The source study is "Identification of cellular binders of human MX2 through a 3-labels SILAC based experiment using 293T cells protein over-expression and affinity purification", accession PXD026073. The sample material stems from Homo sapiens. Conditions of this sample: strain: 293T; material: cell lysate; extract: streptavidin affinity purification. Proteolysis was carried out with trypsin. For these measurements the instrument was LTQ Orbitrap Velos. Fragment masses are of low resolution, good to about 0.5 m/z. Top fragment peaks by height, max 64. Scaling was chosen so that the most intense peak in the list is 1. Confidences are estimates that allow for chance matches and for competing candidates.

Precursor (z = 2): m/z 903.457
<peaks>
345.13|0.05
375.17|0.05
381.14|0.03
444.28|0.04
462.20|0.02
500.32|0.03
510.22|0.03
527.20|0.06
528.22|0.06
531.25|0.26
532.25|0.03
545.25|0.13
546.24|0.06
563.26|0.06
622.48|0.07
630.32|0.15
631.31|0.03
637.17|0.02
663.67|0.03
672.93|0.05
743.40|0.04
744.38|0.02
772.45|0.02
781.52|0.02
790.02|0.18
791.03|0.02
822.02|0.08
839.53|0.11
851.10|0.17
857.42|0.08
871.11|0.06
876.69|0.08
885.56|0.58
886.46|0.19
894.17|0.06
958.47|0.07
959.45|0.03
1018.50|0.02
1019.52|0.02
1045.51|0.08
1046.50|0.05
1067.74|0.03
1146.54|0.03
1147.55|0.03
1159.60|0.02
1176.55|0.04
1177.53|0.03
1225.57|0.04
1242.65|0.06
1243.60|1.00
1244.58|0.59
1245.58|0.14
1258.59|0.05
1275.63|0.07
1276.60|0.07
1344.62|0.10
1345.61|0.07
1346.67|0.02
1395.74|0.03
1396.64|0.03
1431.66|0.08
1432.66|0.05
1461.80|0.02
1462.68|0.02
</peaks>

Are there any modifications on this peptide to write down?
Yes, namely carbamidomethylation on C15 and a heavy SILAC label on R16.

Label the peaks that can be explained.
m/z 345.13: y2
m/z 375.17: b3
m/z 462.20: b4
m/z 531.25: y4
m/z 532.25: y4+i
m/z 545.25: b5-H2O
m/z 563.26: b5
m/z 622.48: y11(2+)
m/z 630.32: y5
m/z 631.31: y5+i
m/z 672.93: y12(2+)
m/z 790.02: y14(2+)
m/z 839.53: y7-H2O
m/z 857.42: y7
m/z 958.47: y8
m/z 959.45: y8+i
m/z 1045.51: y9
m/z 1146.54: y10
m/z 1147.55: y10+i
m/z 1159.60: b11-NH3
m/z 1176.55: b11
m/z 1177.53: b11+i
m/z 1225.57: y11-H2O
m/z 1243.60: y11
m/z 1244.58: y11+i
m/z 1258.59: b12-NH3
m/z 1275.63: b12
m/z 1276.60: b12+i
m/z 1344.62: y12
m/z 1431.66: y13
m/z 1432.66: y13+i
m/z 1461.80: b14
m/z 1462.68: b14+i

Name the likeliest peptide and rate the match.
- LNFSTPTSTNIVSVC(+57.02)R(+10.01) (very strong, 99%)

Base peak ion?
At m/z 1243.60 the ion is y11, which denotes the last 11 residues (PTSTNIVSVCR), charge 1+.

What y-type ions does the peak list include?
y2, y4, y5, y7, y8, y9, y10, y11, y12, y13 and y14.

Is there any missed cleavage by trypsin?
There are none.

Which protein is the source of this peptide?
Phosphoribosylformylglycinamidine synthase (PFAS, O15067), residues 94 to 109.